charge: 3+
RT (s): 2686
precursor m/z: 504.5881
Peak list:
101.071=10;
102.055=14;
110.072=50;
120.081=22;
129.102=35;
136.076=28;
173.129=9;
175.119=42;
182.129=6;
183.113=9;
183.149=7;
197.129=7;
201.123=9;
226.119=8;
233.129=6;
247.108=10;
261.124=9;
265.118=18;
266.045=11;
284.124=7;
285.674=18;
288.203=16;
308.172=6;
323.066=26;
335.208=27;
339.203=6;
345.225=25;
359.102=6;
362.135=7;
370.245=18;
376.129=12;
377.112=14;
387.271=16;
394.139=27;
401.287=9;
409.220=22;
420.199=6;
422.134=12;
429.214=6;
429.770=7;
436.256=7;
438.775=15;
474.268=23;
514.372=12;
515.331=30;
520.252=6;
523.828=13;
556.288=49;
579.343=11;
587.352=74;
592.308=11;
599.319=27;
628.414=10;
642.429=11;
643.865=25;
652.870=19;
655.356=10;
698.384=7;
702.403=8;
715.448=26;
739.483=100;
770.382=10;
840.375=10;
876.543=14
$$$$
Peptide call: QLKDEQDVFSFR
Confidence in the match: confident
Mods: none
Molecular formula: C67H102N18O22
Calculated monoisotopic mass: 1510.7416 Da
Explained intensity: 19%
Protein match: Signal transducer and activator of transcription 2 (Stat2, Q9WVL2)
Residues: 164-175
Neutral mass: 1510.742 Da
Annotated peaks: 101.071 -> a1, 102.055 -> E immonium, 120.081 -> F immonium, 175.119 -> y1, 370.245 -> b3, 409.220 -> y3, 420.199 -> b7-H2O++, 556.288 -> y4, 655.356 -> y5, 770.382 -> y6, 840.375 -> b7-NH3
Apparently also in the isolation window: QVKPYVEEGLHPQIIIR [z=4] - 288.203 -> y2, 401.287 -> y3, 514.372 -> y4, 642.429 -> y5, 739.483 -> y6, 876.543 -> y7

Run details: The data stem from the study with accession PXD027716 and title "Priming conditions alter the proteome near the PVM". Sample origin: Mus musculus. Sample conditions: strain: T. gondii ME49 expressing GFP and luciferase; material: bone marrow-derived dendritic cells; treatment: Toxoplasma gondii infection; time: 2 h post-infection. Proteins were digested with trypsin. Instrument = Q Exactive HF; fragmentation = HCD.